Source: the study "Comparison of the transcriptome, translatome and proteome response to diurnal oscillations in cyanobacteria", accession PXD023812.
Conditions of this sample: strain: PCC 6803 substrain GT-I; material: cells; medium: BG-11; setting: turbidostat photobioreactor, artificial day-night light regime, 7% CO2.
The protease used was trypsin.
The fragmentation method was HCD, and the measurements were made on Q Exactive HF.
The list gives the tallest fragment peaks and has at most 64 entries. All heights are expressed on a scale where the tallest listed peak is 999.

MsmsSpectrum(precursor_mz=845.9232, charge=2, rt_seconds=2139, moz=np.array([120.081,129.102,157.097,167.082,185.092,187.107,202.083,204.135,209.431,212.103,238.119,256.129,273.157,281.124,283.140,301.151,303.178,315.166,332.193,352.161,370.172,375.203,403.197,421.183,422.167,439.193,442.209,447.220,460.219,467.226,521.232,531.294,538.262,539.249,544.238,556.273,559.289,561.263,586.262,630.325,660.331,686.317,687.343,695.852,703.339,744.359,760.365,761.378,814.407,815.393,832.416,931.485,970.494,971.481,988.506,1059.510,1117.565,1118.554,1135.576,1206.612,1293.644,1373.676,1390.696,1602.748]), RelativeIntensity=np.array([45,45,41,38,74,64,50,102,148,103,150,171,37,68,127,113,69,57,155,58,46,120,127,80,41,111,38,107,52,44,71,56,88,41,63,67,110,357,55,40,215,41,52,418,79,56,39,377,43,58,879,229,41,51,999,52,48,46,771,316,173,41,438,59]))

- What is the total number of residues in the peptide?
  17 residues.

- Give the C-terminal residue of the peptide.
  Lysine, i.e. K.

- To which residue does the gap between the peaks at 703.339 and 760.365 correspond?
  The separation is 57.026, consistent with glycine (G) at residue mass 57.021.

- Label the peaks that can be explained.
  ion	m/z
y2+	204.135
y3+	332.193
y4+	447.220
y5+	561.263
y6+	660.331
y7+	761.378
y8+	832.416
y9+	931.485
y10+	988.506
y11+	1135.576
y12+	1206.612
y13+	1293.644
y14+	1390.696
y14++	695.852
b2+	187.107
b3+	301.151
b6+	556.273
b7+	703.339
b8+	760.365
y1-H2O+	129.102
y3-NH3+	315.166
y5-NH3+	544.238
y7-NH3+	744.359
y8-H2O+	814.407
y8-NH3+	815.393
y10-H2O+	970.494
y10-NH3+	971.481
y11-H2O+	1117.565
y11-NH3+	1118.554
y11-H2O++	559.289
y14-NH3+	1373.676
y14-NH3++	687.343
b3-H2O+	283.140
b5-H2O+	467.226
b6-H2O+	538.262
b6-NH3+	539.249
b7-NH3+	686.317
a3+	273.157
GV internal	157.097
PS-H2O internal	167.082
PS internal	185.092
SN internal	202.083
NP internal	212.103
PSA-H2O internal	238.119
PSA internal	256.129
NPSA internal	370.172
AFGV internal	375.203
PSAF internal	403.197
PSAFG internal	460.219
imm F	120.081

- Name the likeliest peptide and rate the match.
  VSNPSAFGVATVNDQGK [very strong]

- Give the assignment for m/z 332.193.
  The ion y3+ accounts for m/z 332.193: the last 3 residues (QGK), charge 1+.